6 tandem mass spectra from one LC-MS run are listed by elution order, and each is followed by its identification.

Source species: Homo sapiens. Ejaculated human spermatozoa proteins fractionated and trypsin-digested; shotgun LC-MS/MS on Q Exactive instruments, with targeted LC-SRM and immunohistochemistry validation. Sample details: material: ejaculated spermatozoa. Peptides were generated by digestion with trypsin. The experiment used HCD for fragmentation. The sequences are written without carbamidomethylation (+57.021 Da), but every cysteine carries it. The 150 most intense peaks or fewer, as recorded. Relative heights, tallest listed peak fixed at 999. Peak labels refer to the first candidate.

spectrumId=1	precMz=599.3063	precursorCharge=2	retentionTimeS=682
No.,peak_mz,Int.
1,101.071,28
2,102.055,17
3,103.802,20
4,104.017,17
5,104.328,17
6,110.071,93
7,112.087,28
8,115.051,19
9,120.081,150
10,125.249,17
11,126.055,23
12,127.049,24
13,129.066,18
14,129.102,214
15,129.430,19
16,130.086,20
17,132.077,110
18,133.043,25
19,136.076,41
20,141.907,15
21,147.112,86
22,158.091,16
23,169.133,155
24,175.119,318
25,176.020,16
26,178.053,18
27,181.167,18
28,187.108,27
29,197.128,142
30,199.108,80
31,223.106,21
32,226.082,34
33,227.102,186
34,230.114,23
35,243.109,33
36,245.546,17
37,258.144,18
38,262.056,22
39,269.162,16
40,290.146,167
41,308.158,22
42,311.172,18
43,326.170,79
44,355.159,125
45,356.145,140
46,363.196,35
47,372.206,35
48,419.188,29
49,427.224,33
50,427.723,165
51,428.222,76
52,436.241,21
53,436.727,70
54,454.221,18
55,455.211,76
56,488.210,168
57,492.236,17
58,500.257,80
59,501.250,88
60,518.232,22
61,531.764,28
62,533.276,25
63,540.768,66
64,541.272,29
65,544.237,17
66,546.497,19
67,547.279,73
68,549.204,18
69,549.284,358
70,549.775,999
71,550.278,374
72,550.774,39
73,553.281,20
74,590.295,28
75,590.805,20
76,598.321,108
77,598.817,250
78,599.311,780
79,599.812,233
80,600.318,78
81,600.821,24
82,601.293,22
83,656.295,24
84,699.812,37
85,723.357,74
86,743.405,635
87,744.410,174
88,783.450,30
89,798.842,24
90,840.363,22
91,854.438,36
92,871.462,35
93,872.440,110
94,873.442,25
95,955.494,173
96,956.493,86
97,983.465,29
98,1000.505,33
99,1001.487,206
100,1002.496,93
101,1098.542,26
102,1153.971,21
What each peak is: 175.119 [y1 +R], 290.146 [y2 +D], 419.188 [y3 +E], 547.279 [y4 +K], 743.405 [y6 +PV], 372.206 [y6++], 872.440 [y7 +Q[Deamidated]], 436.727 [y7++], 1001.487 [y8 +E], 501.250 [y8++], 1098.542 [y9 +P], 549.775 [y9++], 197.128 [b2 +VP], 326.170 [b3 +E], 455.211 [b4 +Q[Deamidated]], 158.091 [y1-NH3], 363.196 [y6-H2O++], 854.438 [y7-H2O], 427.723 [y7-H2O++], 540.768 [y9-H2O++], 308.158 [b3-H2O], 169.133 [a2], 599.311 [p++], 199.108 [internal-PE-CO], 227.102 [internal-PE], 258.144 [internal-KE], 356.145 [internal-PEQ[Deamidated]], 102.055 [imm(E)], 112.087 [imm(R-NH3)], 428.222 [y7-H2O++ iso1], 541.272 [y9-H2O++ iso1], 550.278 [y9++ iso1], 599.812 [p++ iso1], 600.318 [p++ iso2], 600.821 [p++ iso3], 744.410 [y6 iso1], 873.442 [y7 iso1], 1002.496 [y8 iso1]
Putative peptide: VPEQ[Deamidated]PVKEDR (confidence 90%)
Molecular formula: C51H84N14O19
Source protein: A-kinase anchor protein 3 (AKAP3, O75969)
Taxon: Homo sapiens
Residues whose order the peaks leave open: P5-V6

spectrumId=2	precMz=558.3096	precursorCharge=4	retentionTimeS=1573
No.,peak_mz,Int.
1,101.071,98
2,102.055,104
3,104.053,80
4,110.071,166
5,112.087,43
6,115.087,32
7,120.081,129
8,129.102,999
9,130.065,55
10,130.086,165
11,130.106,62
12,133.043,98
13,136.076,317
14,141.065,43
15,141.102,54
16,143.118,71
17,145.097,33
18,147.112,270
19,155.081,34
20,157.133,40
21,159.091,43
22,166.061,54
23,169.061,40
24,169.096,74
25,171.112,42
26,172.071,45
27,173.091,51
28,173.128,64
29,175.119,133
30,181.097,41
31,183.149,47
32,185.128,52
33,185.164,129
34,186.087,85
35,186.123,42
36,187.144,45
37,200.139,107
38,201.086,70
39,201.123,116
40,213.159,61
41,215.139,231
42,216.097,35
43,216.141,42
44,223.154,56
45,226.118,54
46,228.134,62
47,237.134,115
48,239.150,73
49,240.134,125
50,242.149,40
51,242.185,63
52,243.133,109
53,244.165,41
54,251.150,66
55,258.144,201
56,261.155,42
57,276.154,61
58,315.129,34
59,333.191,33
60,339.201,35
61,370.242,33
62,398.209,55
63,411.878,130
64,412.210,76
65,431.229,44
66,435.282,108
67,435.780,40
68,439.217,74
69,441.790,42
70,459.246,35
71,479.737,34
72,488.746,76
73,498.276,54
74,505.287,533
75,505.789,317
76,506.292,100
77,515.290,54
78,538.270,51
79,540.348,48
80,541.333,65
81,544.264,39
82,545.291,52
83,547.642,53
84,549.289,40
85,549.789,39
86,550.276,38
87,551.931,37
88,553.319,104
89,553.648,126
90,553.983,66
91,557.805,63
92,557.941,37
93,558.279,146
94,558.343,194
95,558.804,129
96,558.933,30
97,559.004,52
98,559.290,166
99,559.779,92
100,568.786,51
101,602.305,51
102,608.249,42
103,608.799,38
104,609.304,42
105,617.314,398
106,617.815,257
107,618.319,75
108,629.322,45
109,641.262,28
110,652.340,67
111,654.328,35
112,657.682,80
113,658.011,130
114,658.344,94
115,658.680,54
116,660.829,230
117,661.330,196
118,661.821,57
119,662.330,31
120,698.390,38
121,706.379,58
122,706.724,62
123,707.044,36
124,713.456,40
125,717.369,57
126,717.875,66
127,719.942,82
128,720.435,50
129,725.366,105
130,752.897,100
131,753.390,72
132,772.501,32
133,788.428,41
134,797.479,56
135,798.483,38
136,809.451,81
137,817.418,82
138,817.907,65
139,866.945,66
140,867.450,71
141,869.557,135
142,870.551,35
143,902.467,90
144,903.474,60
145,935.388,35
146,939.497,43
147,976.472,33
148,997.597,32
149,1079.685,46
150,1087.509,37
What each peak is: 147.112 [y1 +K], 276.154 [y2 +E], 439.217 [y3 +Y], 568.786 [y9++], 617.314 [y10++ +P], 411.878 [y10+++], 660.829 [y11++ +S], 717.369 [y12++ +L], 817.418 [y14++ +EA], 866.945 [y15++ +V], 706.379 [y18+++ +KQK], 242.185 [b2 +LK], 370.242 [b3 +Q], 797.479 [b7], 997.597 [b9 +LS], 129.102 [y1-H2O], 130.086 [y1-NH3], 258.144 [y2-H2O], 608.799 [y10-NH3++], 101.071 [imm(Q)], 102.055 [imm(E)], 112.087 [imm(R-NH3)], 136.076 [imm(Y)], 130.106 [y1-H2O iso1], 412.210 [y10+++ iso1], 609.304 [y10-NH3++ iso1], 617.815 [y10++ iso1], 618.319 [y10++ iso2], 661.330 [y11++ iso1], 717.875 [y12++ iso1], 798.483 [b7 iso1], 867.450 [y15++ iso1]
Putative peptide: LKQKVEALSPGDRQQIYEK (confidence 99%)
Molecular formula: C98H164N28O31
Source protein: Presequence protease, mitochondrial (PITRM1, Q5JRX3)
Taxon: Homo sapiens
Residues whose order the peaks leave open: E6-A7, G11-I16

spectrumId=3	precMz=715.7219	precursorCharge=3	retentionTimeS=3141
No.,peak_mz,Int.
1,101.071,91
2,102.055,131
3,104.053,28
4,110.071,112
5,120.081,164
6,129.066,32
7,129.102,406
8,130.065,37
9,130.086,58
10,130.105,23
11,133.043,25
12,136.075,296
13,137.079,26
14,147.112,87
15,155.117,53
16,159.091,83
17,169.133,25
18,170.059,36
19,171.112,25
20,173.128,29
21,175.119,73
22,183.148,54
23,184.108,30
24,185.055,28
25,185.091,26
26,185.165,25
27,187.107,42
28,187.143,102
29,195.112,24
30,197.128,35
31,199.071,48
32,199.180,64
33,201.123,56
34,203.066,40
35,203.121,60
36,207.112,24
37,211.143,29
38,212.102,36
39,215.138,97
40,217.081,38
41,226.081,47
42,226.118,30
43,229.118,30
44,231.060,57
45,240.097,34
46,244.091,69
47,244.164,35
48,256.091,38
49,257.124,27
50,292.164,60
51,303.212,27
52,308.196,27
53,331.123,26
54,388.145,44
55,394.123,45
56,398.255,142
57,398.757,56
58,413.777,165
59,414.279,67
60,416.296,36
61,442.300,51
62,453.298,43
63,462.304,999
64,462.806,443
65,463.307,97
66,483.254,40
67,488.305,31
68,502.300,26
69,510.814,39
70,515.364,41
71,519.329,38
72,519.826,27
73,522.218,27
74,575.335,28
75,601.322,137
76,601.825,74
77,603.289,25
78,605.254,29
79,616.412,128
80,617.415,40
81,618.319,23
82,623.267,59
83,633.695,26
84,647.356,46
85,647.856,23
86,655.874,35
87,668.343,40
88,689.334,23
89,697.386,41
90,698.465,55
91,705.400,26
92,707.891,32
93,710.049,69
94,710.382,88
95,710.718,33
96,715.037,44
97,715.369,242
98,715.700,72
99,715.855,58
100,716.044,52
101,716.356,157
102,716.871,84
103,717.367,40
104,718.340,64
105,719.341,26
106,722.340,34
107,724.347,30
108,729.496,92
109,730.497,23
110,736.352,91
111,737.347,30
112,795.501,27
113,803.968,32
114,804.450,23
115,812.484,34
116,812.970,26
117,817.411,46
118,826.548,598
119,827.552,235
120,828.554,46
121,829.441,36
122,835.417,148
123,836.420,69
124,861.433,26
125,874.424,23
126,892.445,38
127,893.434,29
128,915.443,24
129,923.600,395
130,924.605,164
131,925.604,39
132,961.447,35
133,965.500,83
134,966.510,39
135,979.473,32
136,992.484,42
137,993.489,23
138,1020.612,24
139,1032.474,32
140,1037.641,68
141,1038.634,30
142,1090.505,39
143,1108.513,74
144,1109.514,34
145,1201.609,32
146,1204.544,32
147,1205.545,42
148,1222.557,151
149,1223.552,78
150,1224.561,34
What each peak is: 147.112 [y1 +K], 303.212 [y2 +R], 416.296 [y3 +I], 515.364 [y4 +V], 616.412 [y5 +T], 729.496 [y6 +L], 826.548 [y7 +P], 413.777 [y7++], 923.600 [y8 +P], 462.304 [y8++], 1037.641 [y9 +N], 519.329 [y9++], 655.874 [y12++ +GSE], 705.400 [y13++ +V], 231.060 [b2 +DD], 394.123 [b3 +Y], 522.218 [b4 +K], 623.267 [b5 +T], 736.352 [b6 +L], 835.417 [b7 +V], 892.445 [b8 +G], 979.473 [b9 +S], 1108.513 [b10 +E], 1222.557 [b11 +N], 129.102 [y1-H2O], 130.086 [y1-NH3], 453.298 [y8-H2O++], 1020.612 [y9-NH3], 510.814 [y9-NH3++], 575.335 [y10-NH3++], 647.356 [y12-NH3++], 605.254 [b5-H2O], 718.340 [b6-H2O], 817.411 [b7-H2O], 874.424 [b8-H2O], 1090.505 [b10-H2O], 1204.544 [b11-H2O], 203.066 [a2], 710.049 [p-NH3+++], 173.128 [internal-TV-CO], 183.148 [internal-PL-CO], 184.108 [internal-NP-CO], 187.143 [internal-TL-CO], 195.112 [internal-PP], 197.128 [internal-TL-H2O], 199.071 [internal-SE-H2O], 201.123 [internal-TV], 211.143 [internal-PL], 212.102 [internal-NP], 215.138 [internal-TL], 217.081 [internal-SE], 226.081 [internal-EN-H2O], 244.091 [internal-EN], 292.164 [internal-YK], 308.196 [internal-PPL], 331.123 [internal-SEN], 388.145 [internal-GSEN], 442.300 [internal-KTLV], 102.055 [imm(E)], 136.075 [imm(Y)], 130.105 [y1-H2O iso1], 137.079 [imm(Y) iso1], 414.279 [y7++ iso1], 462.806 [y8++ iso1], 463.307 [y8++ iso2], 519.826 [y9++ iso1], 617.415 [y5 iso1], 647.856 [y12-NH3++ iso1], 710.382 [p-NH3+++ iso1], 710.718 [p-NH3+++ iso2], 719.341 [b6-H2O iso1], 730.497 [y6 iso1], 827.552 [y7 iso1], 828.554 [y7 iso2], 836.420 [b7 iso1], 924.605 [y8 iso1], 925.604 [y8 iso2], 1109.514 [b10 iso1], 1205.545 [b11-H2O iso1], 1223.552 [b11 iso1], 1224.561 [b11 iso2]
Putative peptide: DDYKTLVGSENPPLTVIRK (confidence 99%)
Molecular formula: C95H157N25O31
Source protein: Ras GTPase-activating-like protein IQGAP2 (IQGAP2, Q13576)
Taxon: Homo sapiens
Residues whose order the peaks leave open: none

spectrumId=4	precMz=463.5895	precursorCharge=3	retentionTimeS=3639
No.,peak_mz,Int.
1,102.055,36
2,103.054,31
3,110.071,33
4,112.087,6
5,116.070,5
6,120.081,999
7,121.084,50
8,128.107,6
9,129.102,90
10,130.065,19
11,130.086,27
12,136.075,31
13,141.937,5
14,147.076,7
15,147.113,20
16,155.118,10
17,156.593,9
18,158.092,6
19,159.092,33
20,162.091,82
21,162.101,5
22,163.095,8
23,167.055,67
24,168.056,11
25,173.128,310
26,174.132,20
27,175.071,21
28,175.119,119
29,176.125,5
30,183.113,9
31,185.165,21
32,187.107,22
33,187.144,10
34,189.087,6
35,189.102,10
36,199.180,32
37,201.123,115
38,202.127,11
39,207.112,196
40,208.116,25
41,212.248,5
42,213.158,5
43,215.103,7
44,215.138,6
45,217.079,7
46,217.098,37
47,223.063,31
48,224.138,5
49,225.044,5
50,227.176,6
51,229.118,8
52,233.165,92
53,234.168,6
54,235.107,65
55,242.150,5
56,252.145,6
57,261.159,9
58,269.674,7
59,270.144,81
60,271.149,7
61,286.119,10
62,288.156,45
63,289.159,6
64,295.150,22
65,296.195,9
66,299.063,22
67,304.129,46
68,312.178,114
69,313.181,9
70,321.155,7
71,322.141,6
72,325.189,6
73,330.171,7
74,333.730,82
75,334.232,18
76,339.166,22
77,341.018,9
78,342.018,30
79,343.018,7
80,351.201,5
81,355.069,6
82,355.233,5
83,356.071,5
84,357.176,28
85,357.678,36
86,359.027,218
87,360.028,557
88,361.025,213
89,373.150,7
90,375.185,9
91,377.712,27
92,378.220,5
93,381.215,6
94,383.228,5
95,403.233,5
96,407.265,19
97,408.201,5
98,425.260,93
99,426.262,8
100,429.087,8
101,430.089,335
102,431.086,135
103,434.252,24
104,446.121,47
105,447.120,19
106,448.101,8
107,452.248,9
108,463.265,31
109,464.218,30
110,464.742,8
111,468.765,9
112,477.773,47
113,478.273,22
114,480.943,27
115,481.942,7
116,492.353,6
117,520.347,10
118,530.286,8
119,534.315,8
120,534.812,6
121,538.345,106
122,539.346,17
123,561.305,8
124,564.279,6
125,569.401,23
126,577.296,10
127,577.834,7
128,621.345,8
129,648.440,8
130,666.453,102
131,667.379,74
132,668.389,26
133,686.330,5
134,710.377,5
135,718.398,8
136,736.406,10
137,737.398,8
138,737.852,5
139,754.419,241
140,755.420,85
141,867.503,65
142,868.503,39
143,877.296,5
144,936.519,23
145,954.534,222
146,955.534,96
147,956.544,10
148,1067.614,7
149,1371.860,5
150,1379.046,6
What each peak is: 175.119 [y1 +R], 312.178 [y2 +H], 156.593 [y2++], 425.260 [y3 +I], 538.345 [y4 +L], 269.674 [y4++], 754.419 [y6 +SE], 377.712 [y6++], 867.503 [y7 +L], 434.252 [y7++], 954.534 [y8 +S], 477.773 [y8++], 1067.614 [y9 +I], 534.315 [y9++], 577.834 [y10++ +S], 621.345 [y11++ +S], 235.107 [b2 +FS], 322.141 [b3 +S], 158.092 [y1-NH3], 295.150 [y2-NH3], 261.159 [y4-NH3++], 325.189 [y5-H2O++], 736.406 [y6-H2O], 737.398 [y6-NH3], 936.519 [y8-H2O], 468.765 [y8-H2O++], 217.098 [b2-H2O], 304.129 [b3-H2O], 207.112 [a2], 147.076 [internal-SS-CO], 173.128 [internal-SI-CO], 175.071 [internal-SS], 183.113 [internal-SI-H2O], 189.087 [internal-SE-CO], 199.180 [internal-LI-CO], 201.123 [internal-SI], 217.079 [internal-SE], 227.176 [internal-LI], 270.144 [internal-SSI-H2O], 288.156 [internal-SSI], 375.185 [internal-SSIS], 102.055 [imm(E)], 110.071 [imm(H)], 112.087 [imm(R-NH3)], 120.081 [imm(F)], 121.084 [imm(F) iso1], 174.132 [internal-SI-CO iso1], 202.127 [internal-SI iso1], 208.116 [a2 iso1], 271.149 [internal-SSI-H2O iso1], 289.159 [internal-SSI iso1], 313.181 [y2 iso1], 426.262 [y3 iso1], 478.273 [y8++ iso1], 534.812 [y9++ iso1], 539.346 [y4 iso1], 755.420 [y6 iso1], 868.503 [y7 iso1], 955.534 [y8 iso1], 956.544 [y8 iso2]
Putative peptide: FSSISLSELIHR (confidence 99%)
Molecular formula: C62H101N17O19
Source protein: Cation channel sperm-associated auxiliary subunit beta (CATSPERB, Q9H7T0)
Taxon: Homo sapiens
Residues whose order the peaks leave open: S7-E8

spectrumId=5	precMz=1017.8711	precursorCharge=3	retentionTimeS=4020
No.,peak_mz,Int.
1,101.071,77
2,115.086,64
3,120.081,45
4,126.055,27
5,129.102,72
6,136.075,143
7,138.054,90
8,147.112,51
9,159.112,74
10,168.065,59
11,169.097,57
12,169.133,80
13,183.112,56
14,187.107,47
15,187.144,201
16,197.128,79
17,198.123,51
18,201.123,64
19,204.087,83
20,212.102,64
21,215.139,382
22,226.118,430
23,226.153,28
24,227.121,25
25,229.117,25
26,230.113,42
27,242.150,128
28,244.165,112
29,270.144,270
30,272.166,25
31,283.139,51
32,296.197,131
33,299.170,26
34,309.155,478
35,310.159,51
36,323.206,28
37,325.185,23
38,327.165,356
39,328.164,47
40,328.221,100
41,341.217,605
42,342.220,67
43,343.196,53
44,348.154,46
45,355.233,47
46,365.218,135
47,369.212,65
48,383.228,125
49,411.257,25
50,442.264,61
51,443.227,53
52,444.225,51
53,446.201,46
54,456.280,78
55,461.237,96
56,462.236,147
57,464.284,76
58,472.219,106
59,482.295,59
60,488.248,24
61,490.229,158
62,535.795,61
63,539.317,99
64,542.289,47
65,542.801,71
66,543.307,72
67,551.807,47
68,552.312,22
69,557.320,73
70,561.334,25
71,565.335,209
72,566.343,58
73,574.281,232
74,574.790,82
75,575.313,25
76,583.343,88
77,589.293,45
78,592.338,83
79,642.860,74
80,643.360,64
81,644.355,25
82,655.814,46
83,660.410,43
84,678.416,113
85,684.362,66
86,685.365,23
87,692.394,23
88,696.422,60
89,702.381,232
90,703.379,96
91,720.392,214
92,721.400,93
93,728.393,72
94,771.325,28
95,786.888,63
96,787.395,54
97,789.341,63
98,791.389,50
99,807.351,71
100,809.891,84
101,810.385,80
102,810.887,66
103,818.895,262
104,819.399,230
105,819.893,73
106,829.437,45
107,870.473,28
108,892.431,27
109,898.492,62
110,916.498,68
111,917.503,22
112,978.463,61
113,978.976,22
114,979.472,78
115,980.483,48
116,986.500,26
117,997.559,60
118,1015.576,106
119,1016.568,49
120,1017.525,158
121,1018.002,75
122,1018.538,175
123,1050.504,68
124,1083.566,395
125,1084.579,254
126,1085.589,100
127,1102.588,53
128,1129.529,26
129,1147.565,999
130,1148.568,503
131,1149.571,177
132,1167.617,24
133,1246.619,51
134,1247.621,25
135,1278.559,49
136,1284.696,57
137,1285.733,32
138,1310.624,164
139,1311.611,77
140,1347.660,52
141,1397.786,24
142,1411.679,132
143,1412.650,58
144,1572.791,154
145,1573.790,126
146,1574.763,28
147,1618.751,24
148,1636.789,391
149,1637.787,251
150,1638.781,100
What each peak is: 147.112 [y1 +K], 244.165 [y2 +P], 341.217 [y3 +P], 442.264 [y4 +T], 543.307 [y5 +T], 644.355 [y6 +T], 791.389 [y7 +M[Oxidation]], 892.431 [y8 +T], 979.472 [y9 +S], 1050.504 [y10 +A], 1147.565 [y11 +P], 574.281 [y11++], 1310.624 [y12 +Y], 655.814 [y12++], 1411.679 [y13 +T], 1636.789 [y15 +PQ], 818.895 [y15++], 215.139 [b2 +TL], 328.221 [b3 +L], 456.280 [b4 +Q], 557.320 [b5 +T], 720.392 [b6 +Y], 916.498 [b8 +PV], 1015.576 [b9 +V], 129.102 [y1-H2O], 226.153 [y2-H2O], 323.206 [y3-H2O], 1083.566 [y11-CH4SO], 542.289 [y11-CH4SO++], 1246.619 [y12-CH4SO], 1572.791 [y15-CH4SO], 1618.751 [y15-H2O], 809.891 [y15-H2O++], 197.128 [b2-H2O], 539.317 [b5-H2O], 702.381 [b6-H2O], 898.492 [b8-H2O], 997.559 [b9-H2O], 1284.696 [b12-H2O], 1397.786 [b13-H2O], 187.144 [a2], 692.394 [a6], 159.112 [internal-VS-CO], 169.097 [internal-PA], 183.112 [internal-VT-H2O], 187.107 [internal-VS], 198.123 [internal-PQ-CO], 201.123 [internal-VT], 212.102 [internal-QT-H2O], 226.118 [internal-PQ], 230.113 [internal-QT], 242.150 [internal-LQ], 296.197 [internal-PVV], 309.155 [internal-PQT-H2O], 325.185 [internal-LQT-H2O], 327.165 [internal-PQT], 343.196 [internal-LQT], 355.233 [internal-LLQ], 383.228 [internal-PVVS], 411.257 [internal-VTLP], 461.237 [internal-TYPV], 482.295 [internal-PVVSV], 490.229 [internal-QTYP], 583.343 [internal-PVVSVT], 101.071 [imm(Q)], 136.075 [imm(Y)], 227.121 [internal-PQ iso1], 310.159 [internal-PQT-H2O iso1], 342.220 [y3 iso1], 703.379 [b6-H2O iso1], 721.400 [b6 iso1], 819.399 [y15++ iso1], 819.893 [y15++ iso2], 917.503 [b8 iso1], 980.483 [y9 iso1], 1148.568 [y11 iso1], 1149.571 [y11 iso2], 1247.621 [y12-CH4SO iso1], 1573.790 [y15-CH4SO iso1], 1637.787 [y15 iso1], 1638.781 [y15 iso2]
Putative peptide: TLLQTYPVVSVTLPQTYPASTM[Oxidation]TTTPPK (confidence 99%)
Molecular formula: C138H223N31O44S
Source protein: IQ domain-containing protein N (IQCN, Q9H0B3)
Taxon: Homo sapiens
Residues whose order the peaks leave open: T1-L2, P7-V8, S10-L13, P14-Q15

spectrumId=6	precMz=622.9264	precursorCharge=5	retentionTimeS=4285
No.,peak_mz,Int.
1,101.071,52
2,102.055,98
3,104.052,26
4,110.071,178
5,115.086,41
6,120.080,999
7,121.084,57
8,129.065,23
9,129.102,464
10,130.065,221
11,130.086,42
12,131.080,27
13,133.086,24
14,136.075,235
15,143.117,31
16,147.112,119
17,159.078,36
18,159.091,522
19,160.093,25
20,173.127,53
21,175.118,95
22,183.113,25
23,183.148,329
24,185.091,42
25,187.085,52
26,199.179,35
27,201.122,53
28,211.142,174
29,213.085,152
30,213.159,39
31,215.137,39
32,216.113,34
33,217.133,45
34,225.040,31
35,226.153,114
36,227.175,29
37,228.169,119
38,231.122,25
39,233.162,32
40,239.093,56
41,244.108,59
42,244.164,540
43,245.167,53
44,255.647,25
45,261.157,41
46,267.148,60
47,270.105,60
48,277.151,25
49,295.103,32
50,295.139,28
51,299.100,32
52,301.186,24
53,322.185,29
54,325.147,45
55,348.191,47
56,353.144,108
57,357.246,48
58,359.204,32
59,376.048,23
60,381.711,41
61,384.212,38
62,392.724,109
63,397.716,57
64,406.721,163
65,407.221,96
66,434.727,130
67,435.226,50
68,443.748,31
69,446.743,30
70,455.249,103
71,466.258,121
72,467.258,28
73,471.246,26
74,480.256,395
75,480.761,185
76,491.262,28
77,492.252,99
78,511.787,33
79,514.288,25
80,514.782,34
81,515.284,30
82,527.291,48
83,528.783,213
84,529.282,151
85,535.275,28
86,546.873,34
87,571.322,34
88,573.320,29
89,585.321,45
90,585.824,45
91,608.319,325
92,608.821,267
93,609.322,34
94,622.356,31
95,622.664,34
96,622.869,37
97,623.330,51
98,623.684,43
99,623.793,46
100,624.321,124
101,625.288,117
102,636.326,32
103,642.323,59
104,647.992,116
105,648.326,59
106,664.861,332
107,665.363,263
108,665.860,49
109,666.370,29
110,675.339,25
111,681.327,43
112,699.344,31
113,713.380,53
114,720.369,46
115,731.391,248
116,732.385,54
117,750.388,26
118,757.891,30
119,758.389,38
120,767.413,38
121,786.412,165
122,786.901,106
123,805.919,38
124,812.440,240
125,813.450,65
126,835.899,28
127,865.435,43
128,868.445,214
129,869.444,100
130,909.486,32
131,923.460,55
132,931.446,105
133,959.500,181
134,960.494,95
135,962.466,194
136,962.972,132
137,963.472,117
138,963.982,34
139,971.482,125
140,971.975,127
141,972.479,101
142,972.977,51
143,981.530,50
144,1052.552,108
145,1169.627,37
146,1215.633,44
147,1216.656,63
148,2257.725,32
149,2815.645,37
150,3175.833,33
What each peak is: 147.112 [y1 +K], 244.164 [y2 +P], 357.246 [y3 +L], 573.320 [y5 +SE], 731.391 [y7 +GT], 868.445 [y8 +H], 434.727 [y8++], 981.530 [y9 +L], 491.262 [y9++], 1052.552 [y10 +A], 1215.633 [y11 +Y], 608.319 [y11++], 664.861 [y12++ +L], 757.891 [y13++ +W], 786.412 [y14++ +G], 865.435 [y16++ +GT], 971.482 [y18++ +PD], 647.992 [y18+++], 812.440 [b7], 406.721 [b7++], 959.500 [b8 +F], 480.256 [b8++], 528.783 [b9++ +P], 1169.627 [b10 +L], 585.321 [b10++], 129.102 [y1-H2O], 130.086 [y1-NH3], 226.153 [y2-H2O], 713.380 [y7-H2O], 962.466 [y18-H2O++], 397.716 [b7-H2O++], 471.246 [b8-H2O++], 183.148 [internal-PL-CO], 185.091 [internal-PD-CO], 211.142 [internal-PL], 213.085 [internal-PD], 215.137 [internal-TL], 216.113 [internal-GW-CO], 233.162 [internal-LF-CO], 244.108 [internal-GW], 261.157 [internal-LF], 270.105 [internal-PDG], 277.151 [internal-LY], 322.185 [internal-ALH], 348.191 [internal-LYA], 101.071 [imm(Q)], 102.055 [imm(E)], 110.071 [imm(H)], 120.080 [imm(F)], 136.075 [imm(Y)], 159.091 [imm(W)], 121.084 [imm(F) iso1], 160.093 [imm(W) iso1], 245.167 [y2 iso1], 407.221 [b7++ iso1], 435.226 [y8++ iso1], 480.761 [b8++ iso1], 529.282 [b9++ iso1], 585.824 [b10++ iso1], 608.821 [y11++ iso1], 609.322 [y11++ iso2], 648.326 [y18+++ iso1], 665.363 [y12++ iso1], 665.860 [y12++ iso2], 758.389 [y13++ iso1], 813.450 [b7 iso1], 869.444 [y8 iso1], 962.972 [y18-H2O++ iso1], 963.472 [y18-H2O++ iso2], 963.982 [y18-H2O++ iso3], 971.975 [y18++ iso1], 972.479 [y18++ iso2], 972.977 [y18++ iso3]
Putative peptide: KHQGTLFFPLPDGTGWLYALHGTSELPK (confidence 99%)
Molecular formula: C147H216N36O39
Source protein: Hydrocephalus-inducing protein homolog (HYDIN, Q4G0P3)
Taxon: Homo sapiens
Residues whose order the peaks leave open: K1-F7, P11-D12, G13-T14, G22-T23, S24-E25